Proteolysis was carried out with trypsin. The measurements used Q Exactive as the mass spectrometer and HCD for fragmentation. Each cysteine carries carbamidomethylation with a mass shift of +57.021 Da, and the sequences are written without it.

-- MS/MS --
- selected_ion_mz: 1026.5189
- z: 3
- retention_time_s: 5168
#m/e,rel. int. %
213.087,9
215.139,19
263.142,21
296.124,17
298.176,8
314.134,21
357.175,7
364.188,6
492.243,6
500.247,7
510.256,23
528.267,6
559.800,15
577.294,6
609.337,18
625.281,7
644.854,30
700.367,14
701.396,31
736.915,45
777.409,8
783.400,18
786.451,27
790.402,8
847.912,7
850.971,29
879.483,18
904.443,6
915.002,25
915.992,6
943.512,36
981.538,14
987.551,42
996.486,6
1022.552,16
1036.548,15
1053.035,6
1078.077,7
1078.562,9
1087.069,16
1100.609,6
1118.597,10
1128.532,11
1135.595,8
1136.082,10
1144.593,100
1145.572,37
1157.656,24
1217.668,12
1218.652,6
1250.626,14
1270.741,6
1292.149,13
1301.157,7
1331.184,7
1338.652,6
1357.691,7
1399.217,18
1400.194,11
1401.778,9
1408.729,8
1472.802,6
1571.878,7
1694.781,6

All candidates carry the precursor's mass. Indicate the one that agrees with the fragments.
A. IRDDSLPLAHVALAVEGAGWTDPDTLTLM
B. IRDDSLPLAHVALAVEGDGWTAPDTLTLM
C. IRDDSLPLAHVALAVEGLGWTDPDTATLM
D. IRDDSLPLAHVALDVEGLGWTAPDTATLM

Answer A: IRDDSLPLAHVALAVEGAGWTDPDTLTLM.

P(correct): 0.90
Matched peaks: 213.09 DP internal, 215.14 TL internal, 263.14 y(2), 296.12 TDP-H2O internal, 298.18 SLP internal, 314.13 TDP internal, 357.18 AVEG internal, 364.19 y(3), 500.25 b(4), 528.27 PDTLT internal, 559.80 b(10)++, 609.34 b(11)++, 644.85 b(12)++, 700.37 b(6), 701.40 b(13)++, 736.92 b(14)++, 786.45 b(15)++, 790.40 y(7), 850.97 b(16)++, 879.48 b(17)++, 915.00 b(18)++, 943.51 b(19)++, 981.54 b(9), 1036.55 b(20)++, 1078.08 b(21)-H2O++, 1078.56 b(21)-NH3++, 1087.07 b(21)++, 1118.60 b(10), 1135.60 b(22)-H2O++, 1136.08 b(22)-NH3++, 1144.59 b(22)++, 1217.67 b(11), 1250.63 b(24)++, 1292.15 b(25)-H2O++, 1301.16 b(25)++, 1357.69 b(26)++, 1399.22 b(27)-H2O++, 1401.78 b(13), 1571.88 b(15)